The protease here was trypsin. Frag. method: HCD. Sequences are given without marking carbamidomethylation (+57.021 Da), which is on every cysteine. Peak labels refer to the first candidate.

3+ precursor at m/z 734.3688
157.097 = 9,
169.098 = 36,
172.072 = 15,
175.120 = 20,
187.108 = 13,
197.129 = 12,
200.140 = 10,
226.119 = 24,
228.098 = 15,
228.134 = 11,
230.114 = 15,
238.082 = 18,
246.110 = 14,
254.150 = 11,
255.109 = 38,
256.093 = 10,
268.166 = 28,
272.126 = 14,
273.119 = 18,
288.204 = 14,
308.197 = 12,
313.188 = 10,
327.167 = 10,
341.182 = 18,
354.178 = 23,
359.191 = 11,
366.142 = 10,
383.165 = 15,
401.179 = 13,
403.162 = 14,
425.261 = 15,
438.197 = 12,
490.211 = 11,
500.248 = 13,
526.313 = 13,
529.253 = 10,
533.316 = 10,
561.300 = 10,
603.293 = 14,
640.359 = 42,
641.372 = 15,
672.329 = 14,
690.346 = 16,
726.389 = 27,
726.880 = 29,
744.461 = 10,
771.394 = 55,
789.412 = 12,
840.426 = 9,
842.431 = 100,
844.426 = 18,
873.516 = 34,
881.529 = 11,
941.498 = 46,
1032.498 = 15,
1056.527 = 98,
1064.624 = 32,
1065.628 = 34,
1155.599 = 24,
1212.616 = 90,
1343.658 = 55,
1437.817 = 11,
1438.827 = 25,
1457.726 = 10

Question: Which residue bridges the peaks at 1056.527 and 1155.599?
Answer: Here the gap is 99.072, a match for valine (V) with its residue mass of 99.068.

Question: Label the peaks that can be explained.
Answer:
y7	842.43
y9	1056.53
y11	1212.62
y12	1343.66
y6	771.39
y8	941.50
y5	640.36
b3-H2O	255.11
int VS-H2O	169.10
y10	1155.60
y1	175.12
b3	273.12
int SGT-H2O	228.10
y3	425.26
int TQ	230.11
b4-H2O	383.17
b2	172.07
y12^2	672.33
int GVD	272.13
y2	288.20
int SGT	246.11
b4	401.18
int VS	187.11
y4	526.31
b5	500.25
int QV	228.13
int SGTI	359.19
b3-NH3	256.09
int QV-CO	200.14
int GV	157.10
b9-H2O	840.43

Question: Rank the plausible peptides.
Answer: NGTQVSGTIMGVDVAMNTHLR [high]